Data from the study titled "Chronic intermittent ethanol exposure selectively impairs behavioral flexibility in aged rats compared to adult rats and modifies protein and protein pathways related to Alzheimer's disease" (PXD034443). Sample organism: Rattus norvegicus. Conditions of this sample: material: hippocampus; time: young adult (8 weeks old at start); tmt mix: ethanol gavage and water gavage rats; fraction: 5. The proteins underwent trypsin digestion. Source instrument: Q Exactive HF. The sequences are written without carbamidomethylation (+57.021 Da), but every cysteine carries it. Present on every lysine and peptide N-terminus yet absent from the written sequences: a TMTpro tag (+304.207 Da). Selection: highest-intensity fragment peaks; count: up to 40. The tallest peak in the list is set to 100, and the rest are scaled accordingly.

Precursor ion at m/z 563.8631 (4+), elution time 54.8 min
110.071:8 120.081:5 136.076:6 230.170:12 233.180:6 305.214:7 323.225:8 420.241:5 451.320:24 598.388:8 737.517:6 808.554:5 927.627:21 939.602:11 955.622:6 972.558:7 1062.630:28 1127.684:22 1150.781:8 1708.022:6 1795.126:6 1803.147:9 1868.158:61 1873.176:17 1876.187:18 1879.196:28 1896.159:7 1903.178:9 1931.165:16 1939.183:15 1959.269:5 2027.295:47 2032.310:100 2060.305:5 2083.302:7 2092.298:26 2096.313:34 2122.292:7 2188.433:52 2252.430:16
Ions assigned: 451.320 -> y1 | 927.627 -> a3 | 2252.430 -> precursor | 1150.781 -> y5 | 305.214 -> intact tag | 955.622 -> b3 | 737.517 -> b1 | 120.081 -> F immonium | 808.554 -> b2
Best hit: KAFM[Oxidation]GPLKK
Chance of being right: 90%
PTMs: oxidation on M4 | Elemental formula: C80[13C]28H182N16[15N]8O23S | Theoretical neutral mass: 2251.4233 Da | Mass error: +0.0 ppm | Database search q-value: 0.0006 | Taxon: Rattus norvegicus | Precursor neutral mass: 2251.423 Da | Residues whose order the peaks leave open: G5-K8